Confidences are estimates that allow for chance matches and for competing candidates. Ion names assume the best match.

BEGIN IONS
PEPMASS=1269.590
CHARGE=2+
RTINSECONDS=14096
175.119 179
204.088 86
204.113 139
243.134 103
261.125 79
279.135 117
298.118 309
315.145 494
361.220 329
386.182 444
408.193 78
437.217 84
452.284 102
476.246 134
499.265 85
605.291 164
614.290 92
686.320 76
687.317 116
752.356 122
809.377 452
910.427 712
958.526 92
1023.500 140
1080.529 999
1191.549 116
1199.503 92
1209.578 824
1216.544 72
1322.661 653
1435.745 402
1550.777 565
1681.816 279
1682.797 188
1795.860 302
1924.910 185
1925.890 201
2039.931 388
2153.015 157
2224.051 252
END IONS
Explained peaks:
175.12  y1
361.22  y3
476.25  y4
605.29  y5
752.36  y6
809.38  y7
910.43  y8
1023.50  y9
1080.53  y10
1209.58  y11
1322.66  y12
1435.75  y13
1550.78  y14
1681.82  y15
1795.86  y16
1924.91  y17
2039.93  y18
2153.02  y19
2224.05  y20
315.15  b2
386.18  b3
499.27  b4
614.29  b5
1216.54  b10
1191.55  y11-H2O
298.12  b2-NH3
1199.50  b10-NH3
243.13  LE internal
Likeliest peptide: WQALDENMDLLEGITGFEDSVR - 99%
PTMs: none
Monoisotopic mass: 2537.1744 Da
Intensity explained: 87%
Protein's organism: Homo sapiens
Measured neutral mass: 2537.165 Da
Residues the ladder does not order: W1-Q2, S20-V21

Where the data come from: Source organism: Homo sapiens. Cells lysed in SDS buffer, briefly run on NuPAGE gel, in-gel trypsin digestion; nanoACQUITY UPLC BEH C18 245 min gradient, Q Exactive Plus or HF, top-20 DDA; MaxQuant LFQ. Tandem mass spectra were obtained by HCD.